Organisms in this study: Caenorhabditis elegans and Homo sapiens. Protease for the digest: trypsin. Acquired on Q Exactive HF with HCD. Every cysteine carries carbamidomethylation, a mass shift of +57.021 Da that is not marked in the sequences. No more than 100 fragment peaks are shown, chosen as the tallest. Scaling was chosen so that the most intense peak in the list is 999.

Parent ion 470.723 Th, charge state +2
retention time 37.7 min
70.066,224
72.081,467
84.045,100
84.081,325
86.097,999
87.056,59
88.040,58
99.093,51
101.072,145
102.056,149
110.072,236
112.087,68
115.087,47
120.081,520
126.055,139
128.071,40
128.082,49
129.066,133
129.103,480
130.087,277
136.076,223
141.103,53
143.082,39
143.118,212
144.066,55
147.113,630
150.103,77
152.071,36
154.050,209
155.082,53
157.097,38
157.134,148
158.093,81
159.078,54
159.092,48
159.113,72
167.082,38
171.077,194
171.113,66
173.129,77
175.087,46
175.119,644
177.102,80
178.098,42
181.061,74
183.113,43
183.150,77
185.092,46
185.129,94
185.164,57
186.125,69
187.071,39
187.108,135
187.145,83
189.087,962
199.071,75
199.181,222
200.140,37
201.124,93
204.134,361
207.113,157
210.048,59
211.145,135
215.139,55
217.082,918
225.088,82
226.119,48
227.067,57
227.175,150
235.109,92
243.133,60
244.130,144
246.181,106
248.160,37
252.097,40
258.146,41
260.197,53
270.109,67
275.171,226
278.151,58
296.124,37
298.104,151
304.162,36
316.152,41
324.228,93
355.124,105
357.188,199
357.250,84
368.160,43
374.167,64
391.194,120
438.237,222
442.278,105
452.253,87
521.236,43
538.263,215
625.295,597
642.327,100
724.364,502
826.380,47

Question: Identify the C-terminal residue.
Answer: That is arginine (R).

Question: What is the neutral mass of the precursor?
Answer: 939.431 Da, obtained as 2 × (m/z − 1.00728).

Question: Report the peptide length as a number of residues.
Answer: 8 residues.

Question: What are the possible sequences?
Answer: SEVSFSER
Estimated probability: 99%

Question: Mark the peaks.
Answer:
immonium V	72.081
immonium E-18	84.045
immonium E	102.056
immonium R-17	112.087
immonium F	120.081
y(1)-17	158.093
y(1)	175.119
a(2)	189.087
b(2)-18	199.071
b(2)	217.082
y(2)	304.162
b(3)	316.152
y(3)-17	374.167
y(3)	391.194
y(4)-17	521.236
y(4)	538.263
y(5)	625.295
y(6)	724.364

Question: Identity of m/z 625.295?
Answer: What appears at m/z 625.295 is y(5), namely the last 5 residues (SFSER), charge 1+.

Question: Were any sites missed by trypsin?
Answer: No missed sites.

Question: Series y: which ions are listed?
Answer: y1, y2, y3, y4, y5 and y6.

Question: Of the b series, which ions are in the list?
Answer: b2 and b3.